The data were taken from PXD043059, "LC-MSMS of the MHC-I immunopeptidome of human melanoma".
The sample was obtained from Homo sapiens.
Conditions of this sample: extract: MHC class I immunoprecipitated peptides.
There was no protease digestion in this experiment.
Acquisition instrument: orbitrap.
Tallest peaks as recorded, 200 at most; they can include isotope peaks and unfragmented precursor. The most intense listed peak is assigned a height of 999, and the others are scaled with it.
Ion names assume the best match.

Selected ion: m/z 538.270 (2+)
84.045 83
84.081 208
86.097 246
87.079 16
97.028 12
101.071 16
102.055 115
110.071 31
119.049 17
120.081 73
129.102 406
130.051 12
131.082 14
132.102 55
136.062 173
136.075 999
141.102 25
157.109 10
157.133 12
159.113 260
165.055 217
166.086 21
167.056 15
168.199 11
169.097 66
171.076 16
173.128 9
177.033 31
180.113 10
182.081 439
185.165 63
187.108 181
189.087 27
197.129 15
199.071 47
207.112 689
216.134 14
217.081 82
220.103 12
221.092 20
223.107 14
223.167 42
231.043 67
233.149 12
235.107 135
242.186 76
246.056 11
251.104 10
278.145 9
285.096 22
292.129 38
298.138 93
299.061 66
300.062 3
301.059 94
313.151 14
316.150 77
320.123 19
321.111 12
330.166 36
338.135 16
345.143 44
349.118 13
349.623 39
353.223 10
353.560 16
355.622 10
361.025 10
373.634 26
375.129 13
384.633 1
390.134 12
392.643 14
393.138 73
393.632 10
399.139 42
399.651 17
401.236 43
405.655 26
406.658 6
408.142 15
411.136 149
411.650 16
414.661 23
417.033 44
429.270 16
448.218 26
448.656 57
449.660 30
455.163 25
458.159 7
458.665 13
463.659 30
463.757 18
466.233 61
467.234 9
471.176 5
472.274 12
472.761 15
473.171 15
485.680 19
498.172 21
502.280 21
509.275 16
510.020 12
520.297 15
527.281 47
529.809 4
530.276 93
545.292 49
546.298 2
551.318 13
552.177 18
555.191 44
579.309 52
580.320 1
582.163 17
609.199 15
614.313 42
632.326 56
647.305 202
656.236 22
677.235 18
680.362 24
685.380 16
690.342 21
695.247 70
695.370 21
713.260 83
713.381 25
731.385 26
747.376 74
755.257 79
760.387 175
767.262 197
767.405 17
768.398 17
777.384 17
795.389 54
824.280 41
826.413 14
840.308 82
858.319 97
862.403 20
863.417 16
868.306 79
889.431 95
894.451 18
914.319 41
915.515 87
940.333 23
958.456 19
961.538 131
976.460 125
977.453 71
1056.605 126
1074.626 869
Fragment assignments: 84.05 immonium E-H2O; 84.08 immonium K-NH3; 86.10 immonium L/I; 102.06 immonium E; 136.08 immonium Y; 159.11 a2; 169.10 b2-H2O; 182.08 y1; 187.11 b2; 298.14 b3-H2O; 316.15 b3; 320.12 internal SSY-H2O; 330.17 internal SEI; 338.14 internal SSY; 345.14 y2; 466.23 internal KSSY; 467.23 internal KSSY 13C; 647.31 y5; 713.38 b7-H2O; 731.39 b7; 760.39 y6; 889.43 y7; 894.45 b8; 958.46 y8-H2O; 976.46 y8
Assignment: VSEIKSSYY (prob. 0.99)
Calculated monoisotopic mass: 1074.5233 Da | Measured neutral mass: 1074.525 Da | Order not fixed by the main ion series: K5-S7